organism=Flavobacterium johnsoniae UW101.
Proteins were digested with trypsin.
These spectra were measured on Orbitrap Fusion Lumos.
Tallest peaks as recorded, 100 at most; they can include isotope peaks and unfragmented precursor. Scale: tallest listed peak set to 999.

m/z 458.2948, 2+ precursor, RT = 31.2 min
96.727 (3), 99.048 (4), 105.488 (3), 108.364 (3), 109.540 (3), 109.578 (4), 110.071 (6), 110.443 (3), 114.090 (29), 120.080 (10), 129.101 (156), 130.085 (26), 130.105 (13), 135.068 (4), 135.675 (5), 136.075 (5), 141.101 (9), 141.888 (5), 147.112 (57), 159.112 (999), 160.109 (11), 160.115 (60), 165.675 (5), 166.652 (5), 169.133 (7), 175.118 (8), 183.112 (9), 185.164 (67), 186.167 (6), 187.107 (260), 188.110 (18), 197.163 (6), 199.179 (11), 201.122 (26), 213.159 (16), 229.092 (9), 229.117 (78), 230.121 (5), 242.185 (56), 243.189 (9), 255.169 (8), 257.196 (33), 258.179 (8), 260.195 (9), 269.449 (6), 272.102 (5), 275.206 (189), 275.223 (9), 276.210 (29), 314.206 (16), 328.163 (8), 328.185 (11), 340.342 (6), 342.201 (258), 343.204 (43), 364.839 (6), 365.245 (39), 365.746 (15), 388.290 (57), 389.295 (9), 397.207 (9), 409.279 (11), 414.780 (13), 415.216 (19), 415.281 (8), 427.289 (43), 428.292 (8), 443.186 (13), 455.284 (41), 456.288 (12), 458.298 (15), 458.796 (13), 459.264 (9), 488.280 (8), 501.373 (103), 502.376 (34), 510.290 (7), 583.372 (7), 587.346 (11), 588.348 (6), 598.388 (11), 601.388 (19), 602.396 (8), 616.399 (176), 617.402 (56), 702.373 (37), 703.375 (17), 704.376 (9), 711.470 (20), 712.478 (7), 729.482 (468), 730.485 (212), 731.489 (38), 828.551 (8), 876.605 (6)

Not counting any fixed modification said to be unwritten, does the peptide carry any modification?
None to report.

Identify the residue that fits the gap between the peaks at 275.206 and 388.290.
The match is leucine or isoleucine (L/I): gap 113.084, residue mass 113.084.

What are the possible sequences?
SVLDLIKK [0.99]

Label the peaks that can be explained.
129.101 = y1-H2O, 130.085 = y1-NH3, 130.105 = y1-H2O M+1, 147.112 = y1, 159.112 = a2, 160.115 = a2 M+1, 185.164 = int(VL-CO), 186.167 = int(VL-CO) M+1, 187.107 = b2, 188.110 = b2 M+1, 201.122 = int(LD-CO), 213.159 = int(VL), 229.117 = int(LD), 230.121 = int(LD) M+1, 242.185 = int(IK), 243.189 = int(IK) M+1, 257.196 = y2-H2O, 258.179 = y2-NH3, 275.206 = y2, 276.210 = y2 M+1, 328.185 = int(VLD), 342.201 = int(LDL), 343.204 = int(LDL) M+1, 365.245 = y6++, 365.746 = y6++ M+1, 388.290 = y3, 389.295 = y3 M+1, 397.207 = b4-H2O, 414.780 = y7++, 415.216 = b4, 415.281 = y7++ M+1, 455.284 = int(LDLI), 456.288 = int(LDLI) M+1, 458.298 = parent++, 458.796 = parent++ M+1, 501.373 = y4, 502.376 = y4 M+1, 510.290 = b5-H2O, 598.388 = y5-H2O, 616.399 = y5, 617.402 = y5 M+1, 711.470 = y6-H2O, 712.478 = y6-H2O M+1, 729.482 = y6, 730.485 = y6 M+1, 731.489 = y6 M+2, 828.551 = y7

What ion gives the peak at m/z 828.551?
That peak, m/z 828.551, is y7: the last 7 residues (VLDLIKK), charge 1+.

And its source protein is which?
Arginase/agmatinase/formiminoglutamase (Fjoh_4572, A5FB51), residues 221 to 228.

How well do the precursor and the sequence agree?
Calculated m/z: 458.2973; error: -5.5 ppm.